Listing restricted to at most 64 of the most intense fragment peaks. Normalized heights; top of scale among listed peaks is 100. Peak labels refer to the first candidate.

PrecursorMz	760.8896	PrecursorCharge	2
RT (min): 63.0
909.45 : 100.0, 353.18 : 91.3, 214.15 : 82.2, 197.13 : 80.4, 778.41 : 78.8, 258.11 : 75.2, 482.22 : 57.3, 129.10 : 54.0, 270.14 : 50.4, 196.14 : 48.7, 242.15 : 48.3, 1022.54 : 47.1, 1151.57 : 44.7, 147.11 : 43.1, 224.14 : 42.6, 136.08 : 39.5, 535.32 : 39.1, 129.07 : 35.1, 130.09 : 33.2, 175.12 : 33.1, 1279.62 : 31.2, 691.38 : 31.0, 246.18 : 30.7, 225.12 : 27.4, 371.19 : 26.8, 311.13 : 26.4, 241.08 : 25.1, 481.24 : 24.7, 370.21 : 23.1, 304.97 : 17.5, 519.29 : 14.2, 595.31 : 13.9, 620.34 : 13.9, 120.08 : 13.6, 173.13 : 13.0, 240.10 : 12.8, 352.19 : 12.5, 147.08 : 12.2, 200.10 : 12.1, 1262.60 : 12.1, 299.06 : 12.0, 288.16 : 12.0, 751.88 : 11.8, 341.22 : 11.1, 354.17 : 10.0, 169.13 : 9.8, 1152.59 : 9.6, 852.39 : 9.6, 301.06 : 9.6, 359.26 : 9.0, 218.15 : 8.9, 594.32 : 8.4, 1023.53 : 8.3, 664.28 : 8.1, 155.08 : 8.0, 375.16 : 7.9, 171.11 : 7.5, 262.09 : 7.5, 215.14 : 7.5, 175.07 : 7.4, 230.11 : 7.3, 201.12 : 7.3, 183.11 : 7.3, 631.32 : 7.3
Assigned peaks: 147.11 -> y1; 246.18 -> y2; 359.26 -> y3; 519.29 -> y4; 620.34 -> y5; 691.38 -> y6; 778.41 -> y7; 909.45 -> y8; 1022.54 -> y9; 1151.57 -> y10; 1279.62 -> y11; 242.15 -> b2; 370.21 -> b3; 129.10 -> y1-H2O; 130.09 -> y1-NH3; 1262.60 -> y11-NH3; 631.32 -> y11-H2O++; 224.14 -> b2-H2O; 225.12 -> b2-NH3; 352.19 -> b3-H2O; 353.18 -> b3-NH3; 481.24 -> b4-H2O; 482.22 -> b4-NH3; 594.32 -> b5-H2O; 595.31 -> b5-NH3; 214.15 -> a2; 751.88 -> precursor-H2O++; 230.11 -> int(QE-CO); 240.10 -> int(QE-H2O); 258.11 -> int(QE); 262.09 -> int(TC[Carbamidomethyl]); 371.19 -> int(LQE); 375.16 -> int(TC[Carbamidomethyl]I)
Peptide: QLQEIMSATC[Carbamidomethyl]IVK
Chance of being right: 99%
Molecular formula: C64H113N17O21S2
Monoisotopic mass: 1519.7738 Da
Error: -6.0 ppm
Intensity explained: 65%
Cleavages seen: 11 of 12
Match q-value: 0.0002
Species: Mus musculus
Measured neutral mass: 1519.765 Da
Residues the ladder does not order: Q1-L2

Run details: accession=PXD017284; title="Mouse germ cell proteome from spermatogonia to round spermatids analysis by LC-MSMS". Sample from Mus musculus. Sample details: material: male germ cells; fraction: fraction 4. Proteolytic enzyme: trypsin. Acquired on Q Exactive HF with HCD.